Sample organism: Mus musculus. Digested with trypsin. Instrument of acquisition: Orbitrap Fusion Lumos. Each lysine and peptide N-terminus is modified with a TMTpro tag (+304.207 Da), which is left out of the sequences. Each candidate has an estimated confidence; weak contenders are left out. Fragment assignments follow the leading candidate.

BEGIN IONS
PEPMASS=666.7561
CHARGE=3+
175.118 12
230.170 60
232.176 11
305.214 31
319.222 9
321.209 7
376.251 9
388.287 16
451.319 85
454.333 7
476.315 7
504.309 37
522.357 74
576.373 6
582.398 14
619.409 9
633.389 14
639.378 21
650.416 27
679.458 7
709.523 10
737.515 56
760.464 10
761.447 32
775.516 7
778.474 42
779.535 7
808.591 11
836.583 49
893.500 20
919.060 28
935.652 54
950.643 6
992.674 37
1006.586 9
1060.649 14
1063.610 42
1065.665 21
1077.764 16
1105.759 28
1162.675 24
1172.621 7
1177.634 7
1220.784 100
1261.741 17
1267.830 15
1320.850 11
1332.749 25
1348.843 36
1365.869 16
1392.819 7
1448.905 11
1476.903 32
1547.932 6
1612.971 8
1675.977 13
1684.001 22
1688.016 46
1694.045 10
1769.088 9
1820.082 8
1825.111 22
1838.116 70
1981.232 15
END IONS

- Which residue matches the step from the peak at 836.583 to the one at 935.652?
  The residue mass of valine (V) is 99.068, which matches the gap of 99.069.

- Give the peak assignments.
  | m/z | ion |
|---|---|
| 305.214 | intact tag |
| 451.319 | y1 |
| 522.357 | y2 |
| 633.389 | y3-NH3 |
| 650.416 | y3 |
| 709.523 | a1 |
| 737.515 | b1 |
| 760.464 | y4-H2O |
| 761.447 | y4-NH3 |
| 778.474 | y4 |
| 808.591 | a2 |
| 836.583 | b2 |
| 893.500 | y5 |
| 935.652 | b3 |
| 992.674 | b4 |
| 1006.586 | y6 |
| 1063.610 | y7 |
| 1077.764 | a5 |
| 1105.759 | b5 |
| 1162.675 | y8 |
| 1220.784 | b6 |
| 1261.741 | y9 |
| 1320.850 | a7 |
| 1348.843 | b7 |
| 1448.905 | a8 |
| 1476.903 | b8 |
| 1547.932 | b9 |

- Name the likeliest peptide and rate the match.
  KVVGLDQQAK, 99%

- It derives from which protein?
  Mitochondrial ornithine transporter 1 (Slc25a15, Q9WVD5), residues 94 to 103.

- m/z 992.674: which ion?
  For m/z 992.674, the assignment is b4: the first 4 residues (KVVG), charge 1+.